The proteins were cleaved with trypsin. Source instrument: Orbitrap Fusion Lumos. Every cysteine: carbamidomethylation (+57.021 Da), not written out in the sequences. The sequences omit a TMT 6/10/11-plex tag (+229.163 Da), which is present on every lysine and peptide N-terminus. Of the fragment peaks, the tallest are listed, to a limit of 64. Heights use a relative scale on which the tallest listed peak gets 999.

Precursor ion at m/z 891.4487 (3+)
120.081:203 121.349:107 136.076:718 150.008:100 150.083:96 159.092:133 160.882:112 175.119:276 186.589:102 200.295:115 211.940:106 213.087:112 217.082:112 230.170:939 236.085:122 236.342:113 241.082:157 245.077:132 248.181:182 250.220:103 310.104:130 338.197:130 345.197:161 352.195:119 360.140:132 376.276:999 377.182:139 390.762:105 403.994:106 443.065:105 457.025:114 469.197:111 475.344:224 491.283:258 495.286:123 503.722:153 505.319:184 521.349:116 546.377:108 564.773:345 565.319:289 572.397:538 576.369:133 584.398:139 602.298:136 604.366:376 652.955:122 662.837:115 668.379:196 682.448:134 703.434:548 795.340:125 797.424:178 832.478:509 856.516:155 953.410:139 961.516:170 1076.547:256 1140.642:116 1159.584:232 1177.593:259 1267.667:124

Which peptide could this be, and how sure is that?
FNIVEEDTVLYCYEYEK (near certain, 99%)

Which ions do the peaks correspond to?
120.081 [immonium F], 136.076 [immonium Y], 217.082 [int. DT], 230.170 [whole tag], 245.077 [int. ED], 376.276 [y1], 491.283 [b2], 505.319 [y2], 576.369 [a3], 604.366 [b3], 668.379 [y3], 703.434 [b4], 797.424 [y4], 832.478 [b5], 961.516 [b6], 1076.547 [b7], 1159.584 [b8-18], 1177.593 [b8]